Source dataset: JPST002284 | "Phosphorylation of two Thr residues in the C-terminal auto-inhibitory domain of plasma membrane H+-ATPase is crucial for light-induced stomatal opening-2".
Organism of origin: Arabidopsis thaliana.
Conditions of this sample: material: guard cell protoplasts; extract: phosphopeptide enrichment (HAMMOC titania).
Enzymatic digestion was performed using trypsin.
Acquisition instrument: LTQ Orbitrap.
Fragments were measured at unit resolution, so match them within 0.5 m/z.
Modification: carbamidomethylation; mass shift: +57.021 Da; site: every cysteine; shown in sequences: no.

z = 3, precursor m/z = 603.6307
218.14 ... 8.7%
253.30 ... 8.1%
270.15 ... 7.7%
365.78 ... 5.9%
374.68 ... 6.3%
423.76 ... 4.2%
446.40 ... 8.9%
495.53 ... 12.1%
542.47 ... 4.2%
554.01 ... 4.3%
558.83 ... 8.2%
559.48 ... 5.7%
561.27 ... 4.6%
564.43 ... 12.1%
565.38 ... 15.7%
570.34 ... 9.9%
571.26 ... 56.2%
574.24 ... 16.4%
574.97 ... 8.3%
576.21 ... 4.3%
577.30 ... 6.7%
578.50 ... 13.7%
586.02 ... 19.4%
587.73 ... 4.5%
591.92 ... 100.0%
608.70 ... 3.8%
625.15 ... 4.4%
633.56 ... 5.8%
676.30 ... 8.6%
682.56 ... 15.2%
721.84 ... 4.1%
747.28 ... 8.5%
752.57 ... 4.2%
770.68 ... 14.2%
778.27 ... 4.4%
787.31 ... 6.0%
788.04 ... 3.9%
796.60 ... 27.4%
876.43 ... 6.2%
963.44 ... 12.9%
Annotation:
218.14,y2
446.40,y4
561.27,y5
676.30,y6
876.43,y8
963.44,y9
574.24,y11++
770.68,y14++
270.15,b2
423.76,b7++
682.56,b12++
796.60,b14++
565.38,y11-H2O++
608.70,y12-H3PO4++
564.43,b5-H3PO4
374.68,b7-H3PO4++
633.56,b12-H3PO4++
747.28,b14-H3PO4++
787.31,b14-H2O++
571.26,p-H3PO4+++
Possible sequences:
1) LRPKS(+79.97)PSSSLDDVEAK: 95%
Modifications: phosphorylation on S5
Formula: C73H126N21O30P
Calculated monoisotopic mass: 1807.8717 Da
Cleavages seen: 8 of 15
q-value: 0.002
Measured neutral mass: 1807.870 Da
Order taken from the database: L1-R2, P3-S5, P6-S7, S9-L10, V13-E14, A15-K16